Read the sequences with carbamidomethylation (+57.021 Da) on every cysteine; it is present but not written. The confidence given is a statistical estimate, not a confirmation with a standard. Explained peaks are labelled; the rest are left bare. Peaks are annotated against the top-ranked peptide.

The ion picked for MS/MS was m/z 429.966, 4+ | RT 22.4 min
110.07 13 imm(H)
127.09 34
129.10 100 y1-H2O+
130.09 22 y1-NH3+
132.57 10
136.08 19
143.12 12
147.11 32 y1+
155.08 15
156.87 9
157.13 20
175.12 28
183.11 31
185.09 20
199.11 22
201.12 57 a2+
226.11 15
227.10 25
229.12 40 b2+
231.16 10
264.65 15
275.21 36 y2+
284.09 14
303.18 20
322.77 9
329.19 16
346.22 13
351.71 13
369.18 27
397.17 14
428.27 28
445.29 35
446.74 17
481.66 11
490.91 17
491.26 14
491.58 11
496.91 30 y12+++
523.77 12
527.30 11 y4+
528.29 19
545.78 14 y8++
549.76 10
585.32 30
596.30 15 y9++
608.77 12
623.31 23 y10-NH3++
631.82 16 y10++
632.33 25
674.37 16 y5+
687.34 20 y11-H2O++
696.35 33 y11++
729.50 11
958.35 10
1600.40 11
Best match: LDPEATCKQFHDKK (prob. 99%)
Monoisotopic mass: 1715.8301 Da
Matched intensity: 41%
Protein: Alpha-fetoprotein-like (LOC110089939, A0A6J0VBV3)
Location: 145-158
Neutral mass: 1715.835 Da
Residues the ladder does not order: L1-D2, C7-Q9, H11-D12

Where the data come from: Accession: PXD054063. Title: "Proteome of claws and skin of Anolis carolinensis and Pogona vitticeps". Species in the dataset: Anolis carolinensis and Pogona vitticeps. The sample: material: back skin. Enzyme used for proteolysis: trypsin. The fragmentation method was HCD, and the measurements were made on Orbitrap Exploris 480.